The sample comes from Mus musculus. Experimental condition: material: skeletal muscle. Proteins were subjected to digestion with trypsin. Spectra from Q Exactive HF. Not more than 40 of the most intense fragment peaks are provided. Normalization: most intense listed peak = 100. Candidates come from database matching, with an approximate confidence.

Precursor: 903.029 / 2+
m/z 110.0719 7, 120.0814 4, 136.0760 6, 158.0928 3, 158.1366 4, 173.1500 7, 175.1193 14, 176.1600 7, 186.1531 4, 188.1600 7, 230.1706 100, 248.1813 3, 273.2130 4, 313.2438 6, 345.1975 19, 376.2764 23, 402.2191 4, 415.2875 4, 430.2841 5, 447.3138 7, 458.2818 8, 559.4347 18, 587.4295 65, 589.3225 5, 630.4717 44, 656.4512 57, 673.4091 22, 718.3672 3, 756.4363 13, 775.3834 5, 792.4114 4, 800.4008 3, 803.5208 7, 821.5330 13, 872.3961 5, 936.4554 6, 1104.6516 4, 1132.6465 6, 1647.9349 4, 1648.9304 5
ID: (tmt)-DLMEGK(tmt)PEAK(tmt) 0.99
Calculated mass: 1804.0373 Da
Backbone bonds with an ion: 8 of 9
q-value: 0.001
From protein: Cytochrome c oxidase assembly protein COX19 (Cox19, Q8K0C8)
Species: Mus musculus
Neutral mass: 1804.043 Da
Residues the ladder does not order: P7-E8
Peak identities: intact tag = 230.1706, y1 = 376.2764, y4 = 673.4091, b1 = 345.1975, b2 = 458.2818, y2 = 447.3138, b6 = 1132.6465, b3 = 589.3225, b5 = 775.3834, a2 = 430.2841, a6 = 1104.6516, b4 = 718.3672